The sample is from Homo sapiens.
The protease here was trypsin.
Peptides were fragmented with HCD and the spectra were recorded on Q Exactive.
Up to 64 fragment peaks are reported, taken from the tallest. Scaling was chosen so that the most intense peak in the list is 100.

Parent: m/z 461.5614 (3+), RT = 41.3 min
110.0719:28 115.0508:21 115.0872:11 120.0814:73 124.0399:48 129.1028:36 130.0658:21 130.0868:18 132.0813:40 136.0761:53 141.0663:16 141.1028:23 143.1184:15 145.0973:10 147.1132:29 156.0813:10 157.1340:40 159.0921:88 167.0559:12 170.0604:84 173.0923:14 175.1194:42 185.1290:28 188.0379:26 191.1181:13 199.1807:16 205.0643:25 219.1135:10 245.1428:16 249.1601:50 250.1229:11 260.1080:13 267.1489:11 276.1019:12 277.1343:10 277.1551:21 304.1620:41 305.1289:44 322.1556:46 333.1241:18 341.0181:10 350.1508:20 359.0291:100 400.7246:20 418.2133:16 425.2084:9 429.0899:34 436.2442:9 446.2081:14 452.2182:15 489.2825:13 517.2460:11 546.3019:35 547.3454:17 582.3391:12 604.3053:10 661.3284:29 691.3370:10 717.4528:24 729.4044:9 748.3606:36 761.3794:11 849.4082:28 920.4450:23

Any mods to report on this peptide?
Yes, it carries a diglycine remnant of ubiquitin on K8.

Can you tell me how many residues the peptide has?
Residue count: 10.

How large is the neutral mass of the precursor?
1381.662 Da, calculated as (m/z − 1.00728) × 3.

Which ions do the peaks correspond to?
y1 +R	175.12
y2 +E	304.16
y3 +K[+114.0429]	546.30
y4 +D	661.33
y5 +S	748.36
y6 +T	849.41
y6 2+	425.21
y7 +A	920.45
b2 +WY	350.15
a2	322.16
imm. Y	136.08
imm. W	159.09

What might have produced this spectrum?
WYLATSDK[+114.0429]ER, 0.99

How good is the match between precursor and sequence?
The calculated m/z equals 461.5615; accordingly, the error equals -0.2 ppm.

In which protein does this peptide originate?
AP-1 complex subunit sigma-1A (AP1S1, P61966), residues 19 to 28.

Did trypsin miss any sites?
It has none.